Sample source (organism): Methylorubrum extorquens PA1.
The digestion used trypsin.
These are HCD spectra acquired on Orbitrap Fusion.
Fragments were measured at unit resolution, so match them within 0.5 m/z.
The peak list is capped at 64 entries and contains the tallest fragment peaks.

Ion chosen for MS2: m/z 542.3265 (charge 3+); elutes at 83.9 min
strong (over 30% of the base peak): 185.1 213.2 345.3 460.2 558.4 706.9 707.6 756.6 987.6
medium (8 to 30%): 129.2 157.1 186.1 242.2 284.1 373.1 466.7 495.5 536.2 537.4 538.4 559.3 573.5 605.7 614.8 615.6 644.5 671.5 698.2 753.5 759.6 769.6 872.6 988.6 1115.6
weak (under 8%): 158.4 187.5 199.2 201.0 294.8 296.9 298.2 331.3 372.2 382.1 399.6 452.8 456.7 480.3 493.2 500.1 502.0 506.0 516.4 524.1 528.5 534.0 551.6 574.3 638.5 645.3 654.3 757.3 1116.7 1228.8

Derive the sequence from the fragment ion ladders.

The 3+ precursor ion, m/z 542.3265, has neutral mass 1623.958 Da.

y ladder from the C-terminus, baseline water + proton = 19.018:
y(n) 345.3: +326.3 = a mass that would fit Y + Y
y(n) 460.2: +114.9 = D
y(n) 573.5: +113.3 = L/I
y(n) 644.5: +71.0 = A
y(n) 759.6: +115.1 = D
y(n) 872.6: +113.0 = L/I
y(n) 987.6: +115.0 = D
y(n) 1115.6: +128.0 = K/Q
y(n) 1228.8: +113.2 = L/I
From: last y ion; to: whole peptide (MH+); difference: 396.2 = residues left unassigned

b ions, from the N-terminus, starting at a proton (1.007):
b2 213.2: +212.2 = maybe D + P, or L/I + V; order not shown
b3 284.1: +70.9 = A
b(n) 638.5: +354.4 = residues left unassigned
b(n) 753.5: +115.0 = D

The complement of y 1228.8 lies 113.1 from b 284.1: L/I

Reading, N- to C-terminus: [212.2 Da]ALL(K/Q)DLDALD[326.3 Da] (unresolved stretches are given as masses). I and L are not distinguished.

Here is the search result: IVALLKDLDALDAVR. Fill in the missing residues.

212.2: IV, 212.152 by calculation
326.3: AVR, 326.207 by calculation
Whole peptide: calculated 1623.956 Da, measured 1623.958.

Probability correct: 0.99
Explained peaks: 185.1 -> a(2), 706.9 -> y(13)++, 987.6 -> y(9), 558.4 -> y(10)++, 213.2 -> b(2), 460.2 -> y(4), 756.6 -> y(14)++, 345.3 -> y(3), 573.5 -> y(5), 671.5 -> y(12)++, 644.5 -> y(6), 759.6 -> y(7), 872.6 -> y(8), 698.2 -> y(13)-H2O++, 1115.6 -> y(10), 614.8 -> y(11)++, 284.1 -> b(3), 988.6 -> y(9) isotope, 157.1 -> y(1)-H2O, 753.5 -> b(7), 574.3 -> y(5) isotope, 645.3 -> y(6) isotope, 1116.7 -> y(10) isotope, 1228.8 -> y(11), 638.5 -> b(6)